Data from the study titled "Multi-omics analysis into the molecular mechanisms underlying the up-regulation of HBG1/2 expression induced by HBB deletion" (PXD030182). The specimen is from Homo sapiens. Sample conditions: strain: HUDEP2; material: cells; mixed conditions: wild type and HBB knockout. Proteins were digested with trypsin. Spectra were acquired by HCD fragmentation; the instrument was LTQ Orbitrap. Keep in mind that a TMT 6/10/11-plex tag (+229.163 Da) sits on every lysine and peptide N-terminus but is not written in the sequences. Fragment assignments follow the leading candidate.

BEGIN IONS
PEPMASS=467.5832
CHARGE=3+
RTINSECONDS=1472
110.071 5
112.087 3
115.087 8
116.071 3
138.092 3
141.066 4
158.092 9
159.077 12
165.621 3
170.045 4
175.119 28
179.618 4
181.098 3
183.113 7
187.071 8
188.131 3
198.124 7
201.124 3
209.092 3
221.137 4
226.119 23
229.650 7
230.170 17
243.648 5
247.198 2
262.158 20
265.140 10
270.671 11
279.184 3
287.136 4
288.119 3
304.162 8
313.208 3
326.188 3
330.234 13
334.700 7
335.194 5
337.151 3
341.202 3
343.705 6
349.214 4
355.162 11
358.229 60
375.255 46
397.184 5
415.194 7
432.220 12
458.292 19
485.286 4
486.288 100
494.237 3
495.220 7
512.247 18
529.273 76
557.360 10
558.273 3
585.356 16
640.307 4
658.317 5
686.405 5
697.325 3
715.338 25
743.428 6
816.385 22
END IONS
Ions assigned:
175.12 → y1
304.16 → y2
432.22 → y3
529.27 → y4
265.14 → y4^2
658.32 → y5
715.34 → y6
816.39 → y7
358.23 → b1
486.29 → b2
585.36 → b3
686.41 → b4
743.43 → b5
158.09 → y1-NH3
287.14 → y2-NH3
415.19 → y3-NH3
512.25 → y4-NH3
640.31 → y5-H2O
697.33 → y6-H2O
330.23 → a1
458.29 → a2
557.36 → a3
141.07 → internal TG-H2O
159.08 → internal TG
183.11 → internal VT-H2O
187.07 → internal GE
198.12 → internal PQ-CO
201.12 → internal VT
226.12 → internal PQ
288.12 → internal TGE
337.15 → internal EPQ-H2O
355.16 → internal EPQ
112.09 → imm R-NH3
230.17 → cleaved tag
Best match: QQVTGEPQER (very strong)
Monoisotopic mass: 1399.7258 Da
Matched intensity: 75%
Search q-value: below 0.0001
Source protein: Alpha-hemoglobin-stabilizing protein (AHSP, Q9NZD4)
Residues: 54-63
Residues the ladder does not order: none